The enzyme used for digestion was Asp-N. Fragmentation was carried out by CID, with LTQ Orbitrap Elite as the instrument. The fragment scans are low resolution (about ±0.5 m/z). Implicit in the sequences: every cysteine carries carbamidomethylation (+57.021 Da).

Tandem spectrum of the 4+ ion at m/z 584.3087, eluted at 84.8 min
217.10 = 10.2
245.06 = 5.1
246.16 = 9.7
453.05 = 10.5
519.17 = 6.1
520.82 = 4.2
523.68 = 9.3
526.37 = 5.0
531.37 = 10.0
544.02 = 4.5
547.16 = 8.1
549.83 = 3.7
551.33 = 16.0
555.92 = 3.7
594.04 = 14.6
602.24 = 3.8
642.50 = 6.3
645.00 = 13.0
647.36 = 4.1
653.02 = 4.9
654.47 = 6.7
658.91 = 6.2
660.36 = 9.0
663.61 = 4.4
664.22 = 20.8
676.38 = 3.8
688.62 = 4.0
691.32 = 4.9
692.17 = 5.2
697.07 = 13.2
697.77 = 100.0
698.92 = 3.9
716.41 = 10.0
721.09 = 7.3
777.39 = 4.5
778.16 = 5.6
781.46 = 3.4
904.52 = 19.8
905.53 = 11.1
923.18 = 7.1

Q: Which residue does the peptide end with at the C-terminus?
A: Lysine (K).

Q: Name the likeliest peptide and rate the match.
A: DETGHIKLFNKFPFEGVEVK 0.99

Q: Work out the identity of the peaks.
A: 217.10 = a2 | 245.06 = b2 | 246.16 = y2 | 453.05 = y8++ | 526.37 = y9++ | 531.37 = y5 | 645.00 = y16+++ | 647.36 = y11++ | 660.36 = y6 | 697.77 = y18+++ | 721.09 = y12++ | 777.39 = y13++ | 781.46 = b7 | 904.52 = y8 | 905.53 = y8 isotope

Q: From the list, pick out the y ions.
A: y2, y5, y6, y8, y9, y11, y12, y13, y16 and y18.

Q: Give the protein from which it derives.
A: Small ribosomal subunit protein uS7B (rps502, Q9P3T6), residues 13 to 32.

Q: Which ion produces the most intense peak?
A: mz=697.77; ion=y18+++; description=the last 18 residues (TGHIKLFNKFPFEGVEVK), charge 3+

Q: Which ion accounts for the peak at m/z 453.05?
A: m/z 453.05, ion y8++, the last 8 residues (PFEGVEVK), charge 2+.